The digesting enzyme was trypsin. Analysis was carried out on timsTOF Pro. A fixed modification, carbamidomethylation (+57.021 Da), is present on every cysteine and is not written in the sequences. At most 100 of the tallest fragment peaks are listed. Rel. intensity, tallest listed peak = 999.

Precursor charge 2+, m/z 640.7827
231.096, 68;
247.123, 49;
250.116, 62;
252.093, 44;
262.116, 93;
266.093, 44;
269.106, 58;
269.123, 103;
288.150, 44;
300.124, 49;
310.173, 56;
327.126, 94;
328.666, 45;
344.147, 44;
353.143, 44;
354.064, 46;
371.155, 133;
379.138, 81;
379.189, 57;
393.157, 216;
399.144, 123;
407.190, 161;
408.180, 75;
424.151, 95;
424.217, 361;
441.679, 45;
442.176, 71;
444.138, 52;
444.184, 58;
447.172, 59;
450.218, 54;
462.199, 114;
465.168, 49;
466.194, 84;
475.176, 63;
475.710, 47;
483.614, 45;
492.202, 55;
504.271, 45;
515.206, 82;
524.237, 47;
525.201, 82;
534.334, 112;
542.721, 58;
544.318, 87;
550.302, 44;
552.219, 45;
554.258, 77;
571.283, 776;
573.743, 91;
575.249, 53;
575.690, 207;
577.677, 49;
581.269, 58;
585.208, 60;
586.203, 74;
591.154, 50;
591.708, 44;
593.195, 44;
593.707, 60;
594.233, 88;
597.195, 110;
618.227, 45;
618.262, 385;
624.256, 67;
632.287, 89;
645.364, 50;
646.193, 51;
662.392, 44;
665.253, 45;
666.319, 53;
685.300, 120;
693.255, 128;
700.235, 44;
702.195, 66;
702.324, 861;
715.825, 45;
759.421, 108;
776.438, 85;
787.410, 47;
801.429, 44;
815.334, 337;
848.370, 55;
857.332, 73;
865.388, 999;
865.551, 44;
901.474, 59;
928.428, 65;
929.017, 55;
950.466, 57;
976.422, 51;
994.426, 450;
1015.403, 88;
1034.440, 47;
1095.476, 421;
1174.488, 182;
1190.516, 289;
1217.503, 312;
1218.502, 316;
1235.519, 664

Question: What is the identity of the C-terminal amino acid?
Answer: Lysine, i.e. K.

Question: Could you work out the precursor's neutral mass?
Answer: 1279.551 Da, i.e. (m/z − 1.00728) × 2.

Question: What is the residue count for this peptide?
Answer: Residues: 10.

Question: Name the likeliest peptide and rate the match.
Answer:
1. ANTEYMFNYK	high

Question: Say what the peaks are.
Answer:
m/z 310.17: y2
m/z 424.22: y3
m/z 571.28: y4
m/z 702.32: y5
m/z 865.39: y6
m/z 994.43: y7
m/z 1095.48: y8
m/z 407.19: y3-NH3
m/z 554.26: y4-NH3
m/z 685.30: y5-NH3
m/z 848.37: y6-NH3
m/z 976.42: y7-H2O
m/z 269.12: b3-H2O
m/z 399.14: b4-NH3
m/z 693.26: b6-NH3
m/z 393.16: int. MFN
m/z 424.15: int. EYM
m/z 442.18: int. YMF
m/z 525.20: int. TEYM

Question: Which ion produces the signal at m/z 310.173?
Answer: The annotation at m/z 310.173 is y2, which stands for the last 2 residues (YK), charge 1+.